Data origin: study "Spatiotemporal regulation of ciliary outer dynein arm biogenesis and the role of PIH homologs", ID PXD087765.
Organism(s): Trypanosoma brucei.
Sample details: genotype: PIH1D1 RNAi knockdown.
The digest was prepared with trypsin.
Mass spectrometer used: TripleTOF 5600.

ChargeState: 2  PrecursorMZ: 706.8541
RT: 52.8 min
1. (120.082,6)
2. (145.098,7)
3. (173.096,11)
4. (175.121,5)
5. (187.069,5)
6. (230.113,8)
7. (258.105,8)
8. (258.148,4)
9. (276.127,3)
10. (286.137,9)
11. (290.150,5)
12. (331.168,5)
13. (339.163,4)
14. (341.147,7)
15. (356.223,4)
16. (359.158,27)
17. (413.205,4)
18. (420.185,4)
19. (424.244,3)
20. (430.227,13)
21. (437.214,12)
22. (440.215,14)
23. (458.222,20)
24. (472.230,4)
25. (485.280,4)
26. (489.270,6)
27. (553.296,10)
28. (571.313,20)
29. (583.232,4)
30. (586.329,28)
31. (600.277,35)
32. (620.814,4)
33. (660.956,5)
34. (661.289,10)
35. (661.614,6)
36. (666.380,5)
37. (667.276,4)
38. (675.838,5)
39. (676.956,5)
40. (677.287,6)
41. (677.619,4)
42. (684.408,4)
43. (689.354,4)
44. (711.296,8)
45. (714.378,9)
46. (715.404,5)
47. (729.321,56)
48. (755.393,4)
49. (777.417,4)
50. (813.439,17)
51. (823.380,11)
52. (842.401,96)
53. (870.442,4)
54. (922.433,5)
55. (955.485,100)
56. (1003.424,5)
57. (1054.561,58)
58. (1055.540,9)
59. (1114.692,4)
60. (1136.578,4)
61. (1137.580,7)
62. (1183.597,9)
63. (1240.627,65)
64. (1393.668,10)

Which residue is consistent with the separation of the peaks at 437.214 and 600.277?
The spacing of 163.063 matches tyrosine (Y), whose residue mass is 163.063.

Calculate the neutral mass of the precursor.
1411.694 Da. Working: subtract the proton mass 1.00728 from the m/z, then multiply by 2.

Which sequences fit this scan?
* TAGEVLLEYFDR - 99%

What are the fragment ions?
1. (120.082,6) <F immonium>
2. (145.098,7) <a2>
3. (173.096,11) <b2>
4. (175.121,5) <y1>
5. (187.069,5) <GE internal>
6. (230.113,8) <b3>
7. (258.105,8) <AGE internal>
8. (258.148,4) <unknown>
9. (276.127,3) <unknown>
10. (286.137,9) <GEV internal>
11. (290.150,5) <y2>
12. (331.168,5) <unknown>
13. (339.163,4) <unknown>
14. (341.147,7) <b4-H2O>
15. (356.223,4) <LLE internal>
16. (359.158,27) <b4>
17. (413.205,4) <y6-NH3++>
18. (420.185,4) <y3-NH3>
19. (424.244,3) <unknown>
20. (430.227,13) <a5>
21. (437.214,12) <y3>
22. (440.215,14) <b5-H2O>
23. (458.222,20) <b5>
24. (472.230,4) <unknown>
25. (485.280,4) <unknown>
26. (489.270,6) <unknown>
27. (553.296,10) <b6-H2O>
28. (571.313,20) <b6>
29. (583.232,4) <unknown>
30. (586.329,28) <unknown>
31. (600.277,35) <y4>
32. (620.814,4) <y10++>
33. (660.956,5) <unknown>
34. (661.289,10) <unknown>
35. (661.614,6) <unknown>
36. (666.380,5) <b7-H2O>
37. (667.276,4) <unknown>
38. (675.838,5) <unknown>
39. (676.956,5) <unknown>
40. (677.287,6) <unknown>
41. (677.619,4) <unknown>
42. (684.408,4) <b7>
43. (689.354,4) <unknown>
44. (711.296,8) <y5-H2O>
45. (714.378,9) <unknown>
46. (715.404,5) <unknown>
47. (729.321,56) <y5>
48. (755.393,4) <unknown>
49. (777.417,4) <unknown>
50. (813.439,17) <b8>
51. (823.380,11) <unknown>
52. (842.401,96) <y6>
53. (870.442,4) <unknown>
54. (922.433,5) <unknown>
55. (955.485,100) <y7>
56. (1003.424,5) <unknown>
57. (1054.561,58) <y8>
58. (1055.540,9) <unknown>
59. (1114.692,4) <unknown>
60. (1136.578,4) <unknown>
61. (1137.580,7) <unknown>
62. (1183.597,9) <y9>
63. (1240.627,65) <y10>
64. (1393.668,10) <unknown>